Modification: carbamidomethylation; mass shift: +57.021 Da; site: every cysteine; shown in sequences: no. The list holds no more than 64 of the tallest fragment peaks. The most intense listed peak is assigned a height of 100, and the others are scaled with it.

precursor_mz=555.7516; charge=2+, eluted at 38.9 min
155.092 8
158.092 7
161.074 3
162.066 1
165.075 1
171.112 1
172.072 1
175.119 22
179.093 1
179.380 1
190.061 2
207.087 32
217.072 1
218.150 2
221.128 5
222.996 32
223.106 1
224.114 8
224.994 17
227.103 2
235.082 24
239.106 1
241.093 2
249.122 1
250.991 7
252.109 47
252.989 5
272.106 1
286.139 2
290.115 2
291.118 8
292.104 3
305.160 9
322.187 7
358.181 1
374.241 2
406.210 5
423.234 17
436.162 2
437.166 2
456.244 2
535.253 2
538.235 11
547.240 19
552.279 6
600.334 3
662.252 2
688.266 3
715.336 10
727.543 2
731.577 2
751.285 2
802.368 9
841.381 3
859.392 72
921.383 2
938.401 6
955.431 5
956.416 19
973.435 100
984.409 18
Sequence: HNGSYETFR
Certainty: 99%
PTMs: none; Elemental formula: C48H67N15O16; Calculated monoisotopic mass: 1109.4890 Da; Intensity explained: 70%; Bonds covered: 8 of 8; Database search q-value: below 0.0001; Protein: Transcription termination/antitermination protein NusA (nusA, Q9HV54)
Fragment assignments: y1-NH3 at 158.092 | internal NG at 172.072 | y1 at 175.119 | internal TF-CO at 221.128 | a2 at 224.114 | b2-NH3 at 235.082 | internal TF at 249.122 | b2 at 252.109 | b3-H2O at 291.118 | b3-NH3 at 292.104 | y2-NH3 at 305.160 | y2 at 322.187 | y3-NH3 at 406.210 | y3 at 423.234 | internal GSYE at 437.166 | y4-NH3 at 535.253 | precursor-NH3(2+) at 547.240 | y4 at 552.279 | b6 at 688.266 | y5 at 715.336 | y6 at 802.368 | y7-H2O at 841.381 | y7 at 859.392 | y8-H2O at 955.431 | y8-NH3 at 956.416 | y8 at 973.435

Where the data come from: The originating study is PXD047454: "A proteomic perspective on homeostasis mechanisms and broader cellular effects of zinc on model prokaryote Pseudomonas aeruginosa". Organism of origin: Pseudomonas aeruginosa PAO1. Conditions of this sample: material: cells; medium: M9 minimal medium; time: 16 h (mid-log phase). enzyme=trypsin. MS instrument: Q Exactive.